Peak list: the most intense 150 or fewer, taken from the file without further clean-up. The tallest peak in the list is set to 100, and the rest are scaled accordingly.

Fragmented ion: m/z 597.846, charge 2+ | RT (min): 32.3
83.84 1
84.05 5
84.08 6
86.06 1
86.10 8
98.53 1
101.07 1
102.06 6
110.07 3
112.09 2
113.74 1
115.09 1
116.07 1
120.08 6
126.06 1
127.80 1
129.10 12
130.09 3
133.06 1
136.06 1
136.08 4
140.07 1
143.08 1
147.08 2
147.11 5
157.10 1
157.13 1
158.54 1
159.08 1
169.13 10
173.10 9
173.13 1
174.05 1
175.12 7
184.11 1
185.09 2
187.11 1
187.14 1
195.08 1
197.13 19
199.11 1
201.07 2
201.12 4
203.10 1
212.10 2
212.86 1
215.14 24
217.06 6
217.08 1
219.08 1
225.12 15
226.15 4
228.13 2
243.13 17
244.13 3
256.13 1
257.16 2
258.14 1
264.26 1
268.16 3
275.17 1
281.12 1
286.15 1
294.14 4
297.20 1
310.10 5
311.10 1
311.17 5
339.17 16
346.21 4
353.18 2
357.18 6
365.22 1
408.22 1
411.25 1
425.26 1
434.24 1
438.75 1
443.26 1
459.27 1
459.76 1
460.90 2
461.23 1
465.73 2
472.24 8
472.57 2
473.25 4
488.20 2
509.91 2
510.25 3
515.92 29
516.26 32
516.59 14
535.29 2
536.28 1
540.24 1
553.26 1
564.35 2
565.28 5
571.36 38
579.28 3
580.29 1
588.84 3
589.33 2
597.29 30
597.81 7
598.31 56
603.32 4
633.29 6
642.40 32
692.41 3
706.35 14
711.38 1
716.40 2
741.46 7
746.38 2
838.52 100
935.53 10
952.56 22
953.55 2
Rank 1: ELNPVAPKAQK - very high, 99%
Mods: none
Elemental formula: C53H91N15O16
Calculated mass: 1193.6768 Da
Bonds covered: 8 of 10
Protein match: AP-3 complex subunit delta-1 (AP3D1, O14617)
Residues: 603-613
Taxon: Homo sapiens
Observed mass: 1193.677 Da
Ions assigned:
mz,ion
147.11,y1
275.17,y2
346.21,y3
571.36,y5
642.40,y6
741.46,y7
838.52,y8
952.56,y9
243.13,b2
357.18,b3
129.10,y1-H2O
130.09,y1-NH3
257.16,y2-H2O
258.14,y2-NH3
411.25,y8-NH3^2
935.53,y9-NH3
225.12,b2-H2O
339.17,b3-H2O
535.29,b5-H2O
102.06,a1
215.14,a2
588.84,precursor-H2O^2
589.33,precursor-NH3^2
169.13,int(PV-CO)
184.11,int(NP-CO)
197.13,int(PV)
212.10,int(NP)
226.15,int(PK)
228.13,int(LN)
268.16,int(PVA)
311.17,int(NPV)
365.22,int(PVAP)
564.35,int(PVAPKA)
84.05,immonium E-H2O
84.08,immonium K-NH3
86.10,immonium L/I
101.07,immonium Q

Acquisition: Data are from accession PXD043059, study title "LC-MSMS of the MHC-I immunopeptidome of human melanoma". The biological material was derived from Homo sapiens. Measurement was carried out with no protease digestion. Instrument: orbitrap.